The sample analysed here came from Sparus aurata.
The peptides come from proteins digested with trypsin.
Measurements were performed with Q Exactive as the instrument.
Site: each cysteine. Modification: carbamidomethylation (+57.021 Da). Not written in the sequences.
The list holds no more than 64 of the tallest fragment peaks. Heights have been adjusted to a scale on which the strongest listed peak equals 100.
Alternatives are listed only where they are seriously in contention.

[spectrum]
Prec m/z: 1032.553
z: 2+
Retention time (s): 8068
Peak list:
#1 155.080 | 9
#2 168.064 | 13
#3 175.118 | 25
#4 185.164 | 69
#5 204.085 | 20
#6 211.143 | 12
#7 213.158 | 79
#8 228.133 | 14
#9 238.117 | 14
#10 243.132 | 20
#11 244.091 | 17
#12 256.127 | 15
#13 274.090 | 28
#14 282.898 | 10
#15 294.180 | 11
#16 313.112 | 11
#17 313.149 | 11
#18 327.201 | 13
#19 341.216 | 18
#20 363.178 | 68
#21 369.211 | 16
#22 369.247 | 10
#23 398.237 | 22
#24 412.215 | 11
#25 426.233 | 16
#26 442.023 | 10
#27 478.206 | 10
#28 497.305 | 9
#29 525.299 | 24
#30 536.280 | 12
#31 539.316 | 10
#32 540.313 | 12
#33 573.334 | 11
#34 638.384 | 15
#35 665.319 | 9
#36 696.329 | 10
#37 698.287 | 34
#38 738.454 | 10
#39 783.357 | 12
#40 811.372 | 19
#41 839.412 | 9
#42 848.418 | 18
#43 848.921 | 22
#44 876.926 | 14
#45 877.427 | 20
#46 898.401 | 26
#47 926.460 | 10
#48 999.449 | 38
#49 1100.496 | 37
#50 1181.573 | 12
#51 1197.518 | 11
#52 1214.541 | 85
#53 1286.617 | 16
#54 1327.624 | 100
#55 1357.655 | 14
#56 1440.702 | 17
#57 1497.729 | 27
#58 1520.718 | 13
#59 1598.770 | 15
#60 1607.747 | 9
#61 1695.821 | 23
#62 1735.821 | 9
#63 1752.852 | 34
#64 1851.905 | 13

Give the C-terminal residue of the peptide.
That is arginine (R).

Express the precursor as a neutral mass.
2063.091 Da, found by subtracting 1.00728 from the m/z and multiplying the difference by 2.

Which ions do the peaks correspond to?
GP internal = 155.08; y1 = 175.12; a2 = 185.16; b2 = 213.16; LN internal = 228.13; GPT-H2O internal = 238.12; GPT internal = 256.13; GPTG internal = 313.15; ILN internal = 341.22; y3 = 363.18; PTGI internal = 369.21; b4 = 369.25; GILN internal = 398.24; y4 = 478.21; y6 = 698.29; y7 = 811.37; y16-H2O²⁺ = 839.41; y16²⁺ = 848.42; y16²⁺ 13C = 848.92; y17²⁺ = 876.93; y17²⁺ 13C = 877.43; y8 = 898.40; y18²⁺ = 926.46; y9 = 999.45; y10 = 1100.50; y11-NH3 = 1197.52; y11 = 1214.54; y12 = 1327.62; y13 = 1440.70; y14 = 1497.73; y15 = 1598.77; y16 = 1695.82; y17-NH3 = 1735.82; y17 = 1752.85; y18 = 1851.91

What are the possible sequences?
  VIVGPTGILNTTSLGYDGMR	highly likely

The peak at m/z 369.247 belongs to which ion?
m/z 369.247 is due to b4, that is, the first 4 residues (VIVG), charge 1+.

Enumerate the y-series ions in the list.
y1, y3, y4, y6, y7, y8, y9, y10, y11, y12, y13, y14, y15, y16, y17 and y18.